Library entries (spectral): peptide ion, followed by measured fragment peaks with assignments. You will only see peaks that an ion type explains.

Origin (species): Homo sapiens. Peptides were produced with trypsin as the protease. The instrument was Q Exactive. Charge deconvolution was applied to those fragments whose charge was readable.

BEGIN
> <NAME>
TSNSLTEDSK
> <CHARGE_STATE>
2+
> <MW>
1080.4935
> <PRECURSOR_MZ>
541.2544
m/z, intensidad, asignación
147.112, 239, y1+
161.092, 460, a2+
171.075, 45, b2-H2O+
174.086, 39, SN-CO internal
189.087, 336, b2+
202.081, 60, SN internal
231.097, 43, TE internal
234.144, 418, y2+
346.122, 44, TED internal
349.171, 199, y3+
390.161, 52, b4+
478.211, 194, y4+
481.728, 37, y9-H2O++
579.262, 718, y5+
692.345, 321, y6+
779.376, 604, y7+
875.412, 39, y8-H2O+
876.397, 228, y8-NH3+
893.418, 999, y8+
963.433, 104, y9-NH3+
980.442, 192, y9+
END
Match confidence: high

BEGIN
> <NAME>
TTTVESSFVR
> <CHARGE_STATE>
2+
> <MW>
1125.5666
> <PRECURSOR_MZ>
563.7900
m/z, intensidad, asignación
158.092, 15, y1-NH3+
173.129, 197, TV-CO internal
175.107, 176, a2+
175.119, 84, y1+
183.112, 33, TV-H2O internal
185.092, 176, b2-H2O+
201.123, 115, TV internal
203.103, 145, b2+
229.118, 18, VE internal
274.188, 17, y2+
286.139, 238, b3-H2O+
385.210, 41, b4-H2O+
421.257, 40, y3+
508.288, 75, y4+
595.320, 459, y5+
706.351, 85, y6-H2O+
724.362, 999, y6+
823.431, 536, y7+
906.471, 68, y8-H2O+
924.477, 910, y8+
END
Match confidence: high

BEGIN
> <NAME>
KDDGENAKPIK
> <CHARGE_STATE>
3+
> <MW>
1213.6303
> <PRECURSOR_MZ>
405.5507
m/z, intensidad, asignación
147.113, 610, y1+
226.119, 93, b2-H2O+
244.131, 145, b2+
260.196, 171, y2+
288.084, 148, DDG internal
335.716, 77, y6++
339.240, 71, y3-H2O+
357.250, 999, y3+
416.181, 83, b4+
428.749, 169, y8++
478.233, 159, b9++
485.346, 224, y4+
486.266, 160, y9++
526.258, 167, b10-NH3++
528.195, 67, b5-NH3+
534.768, 281, b10++
545.222, 88, b5+
556.383, 146, y5+
642.241, 266, b6-NH3+
670.426, 284, y6+
713.275, 262, b7-NH3+
730.307, 153, b7+
858.394, 159, b8+
1086.545, 812, y10+
1214.639, 823, p+
END
Match confidence: high

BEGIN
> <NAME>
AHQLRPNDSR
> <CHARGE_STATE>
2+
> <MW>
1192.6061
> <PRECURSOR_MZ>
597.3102
m/z, intensidad, asignación
175.117, 20, y1+
209.101, 31, b2+
262.149, 266, y2+
337.160, 12, b3+
588.791, 37, p-NH3++
932.462, 318, b8+
968.484, 19, y8-NH3+
1193.605, 999, p+
END
Match confidence: high

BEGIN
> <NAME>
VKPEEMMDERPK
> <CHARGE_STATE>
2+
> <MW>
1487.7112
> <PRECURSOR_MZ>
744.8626
m/z, intensidad, asignación
147.112, 12, y1+
199.106, 29, PE-CO internal
227.101, 42, PE internal
228.169, 43, b2+
244.164, 14, y2+
356.143, 18, PEE internal
400.267, 12, y3+
529.310, 81, y4+
644.333, 16, y5+
695.329, 36, y11++
733.253, 12, PEEMMD internal
775.365, 50, y6+
906.415, 44, y7+
960.401, 14, b8+
1035.457, 68, y8+
1164.491, 37, y9+
1261.554, 999, y10+
END
Match confidence: high

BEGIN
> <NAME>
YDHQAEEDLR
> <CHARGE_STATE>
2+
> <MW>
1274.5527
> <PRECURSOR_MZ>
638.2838
m/z, intensidad, asignación
175.119, 196, y1+
266.124, 153, HQ internal
288.202, 999, y2+
416.152, 221, b3+
499.240, 657, y8++
556.758, 139, y9++
661.313, 147, y5+
732.356, 695, y6+
860.410, 289, y7+
END
Match confidence: high